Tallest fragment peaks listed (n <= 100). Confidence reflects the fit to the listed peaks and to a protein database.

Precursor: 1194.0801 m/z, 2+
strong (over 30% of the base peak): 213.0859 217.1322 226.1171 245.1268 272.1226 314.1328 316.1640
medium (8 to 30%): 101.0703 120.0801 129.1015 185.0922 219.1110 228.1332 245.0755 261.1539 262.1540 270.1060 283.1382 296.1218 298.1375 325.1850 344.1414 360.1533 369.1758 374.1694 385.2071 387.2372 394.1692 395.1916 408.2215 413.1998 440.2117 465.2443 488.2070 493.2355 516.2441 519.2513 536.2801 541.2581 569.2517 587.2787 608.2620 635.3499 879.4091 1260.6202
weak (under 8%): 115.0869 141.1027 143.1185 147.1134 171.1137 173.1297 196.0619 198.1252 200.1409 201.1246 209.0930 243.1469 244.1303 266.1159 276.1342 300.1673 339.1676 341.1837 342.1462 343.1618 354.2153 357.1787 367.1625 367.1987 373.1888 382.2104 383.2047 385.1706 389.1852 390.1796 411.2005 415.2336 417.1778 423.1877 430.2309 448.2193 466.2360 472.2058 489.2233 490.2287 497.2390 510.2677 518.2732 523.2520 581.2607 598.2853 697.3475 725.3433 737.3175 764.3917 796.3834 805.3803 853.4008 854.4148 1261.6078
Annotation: 101.0703 is imm(Q); 120.0801 is imm(F); 129.1015 is a2; 147.1134 is y1; 244.1303 is a3; 261.1539 is y2; 272.1226 is b3; 369.1758 is b4; 408.2215 is y3; 516.2441 is b5; 518.2732 is y4-H2O; 519.2513 is y4-NH3; 536.2801 is y4; 587.2787 is b6; 635.3499 is y5; 764.3917 is y6; 879.4091 is y7; 1260.6202 is y11
Sequence: VGDPFAPDTVQGPQVDEVQFNK (confidence 99%)
Calculated monoisotopic mass: 2386.1441 Da
Share of listed intensity explained: 20%
Cleavages seen: 12 of 21
Residues the ladder does not order: V1-D3, P7-Q11, G12-V15

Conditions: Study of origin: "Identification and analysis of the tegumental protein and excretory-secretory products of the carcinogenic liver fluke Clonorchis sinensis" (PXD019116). Species in the dataset: Rattus norvegicus and Clonorchis sinensis. Conditions of this sample: time: adult stage. Digestion enzyme: trypsin. Note that the instrument was LTQ Orbitrap Elite.